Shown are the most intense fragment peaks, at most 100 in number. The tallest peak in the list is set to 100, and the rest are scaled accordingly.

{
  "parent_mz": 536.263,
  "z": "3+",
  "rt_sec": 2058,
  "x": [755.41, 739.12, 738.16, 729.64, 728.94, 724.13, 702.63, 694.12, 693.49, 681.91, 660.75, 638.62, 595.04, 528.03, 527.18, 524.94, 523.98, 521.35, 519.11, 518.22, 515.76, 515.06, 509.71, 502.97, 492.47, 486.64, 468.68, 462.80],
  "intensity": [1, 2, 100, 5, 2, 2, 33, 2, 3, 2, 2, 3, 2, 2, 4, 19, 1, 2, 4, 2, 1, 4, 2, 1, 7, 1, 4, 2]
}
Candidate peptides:
1. LNSHMNALHLGSQAN | uncertain, 40%
Measured neutral mass: 1605.767 Da
Marked peaks: 702.63: b13++; 738.16: b14++

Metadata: The sample was prepared from Homo sapiens. Recorded for this sample: genotype: G6PD site-specific acetyl-lysine K497; extract: in-gel trypsin digest of G6PD band. The proteins had been digested by trypsin. Note that the data were acquired on LTQ Orbitrap with CID fragmentation. Fragment tolerance: 0.5 m/z.